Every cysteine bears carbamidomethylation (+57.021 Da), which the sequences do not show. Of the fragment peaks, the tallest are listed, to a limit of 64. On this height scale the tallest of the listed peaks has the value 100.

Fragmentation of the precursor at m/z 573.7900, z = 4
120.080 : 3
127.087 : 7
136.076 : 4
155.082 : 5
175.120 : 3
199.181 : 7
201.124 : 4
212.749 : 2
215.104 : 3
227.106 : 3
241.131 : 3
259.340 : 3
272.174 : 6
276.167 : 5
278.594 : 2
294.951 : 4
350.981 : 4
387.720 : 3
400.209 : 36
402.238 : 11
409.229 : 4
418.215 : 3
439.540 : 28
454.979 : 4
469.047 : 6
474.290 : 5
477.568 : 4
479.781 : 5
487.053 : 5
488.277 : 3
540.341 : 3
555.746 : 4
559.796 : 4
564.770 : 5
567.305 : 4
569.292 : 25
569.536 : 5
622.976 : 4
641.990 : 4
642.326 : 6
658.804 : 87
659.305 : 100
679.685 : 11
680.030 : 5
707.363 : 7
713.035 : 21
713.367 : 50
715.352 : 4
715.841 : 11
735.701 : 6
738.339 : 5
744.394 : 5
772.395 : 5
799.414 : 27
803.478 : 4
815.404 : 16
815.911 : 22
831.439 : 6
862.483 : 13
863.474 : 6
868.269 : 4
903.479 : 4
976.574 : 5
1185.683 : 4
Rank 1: GPTLGHVSLLPENDRWN[+0.9840]ETR [45%]; GPTLGHVSLLPEN[+0.9840]DRWNETR [45%]
Protein match: ATP-dependent zinc metalloprotease YME1L1 (YME1L1, Q96TA2)
Residues: 625-644
Taxon: Homo sapiens
Neutral mass: 2291.131 Da
Fragment matches (first sequence): y1 175.12, y2 276.17, y10++ 659.31, y11++ 715.84, y11+++ 477.57, y12++ 772.40, y13++ 815.91, y15+++ 622.98, y16+++ 641.99, y17+++ 679.69, y18+++ 713.37, b2 155.08, b9 862.48, b10++ 488.28, b14-NH3++ 707.36, a2 127.09, precursor-H2O++++ 569.29, precursor-NH3++++ 569.54, internal-SL 201.12, internal-PE 227.11, y16+++ isotope 642.33

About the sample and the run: Biological source: Homo sapiens. The digestion used trypsin. The data were collected using HCD fragmentation.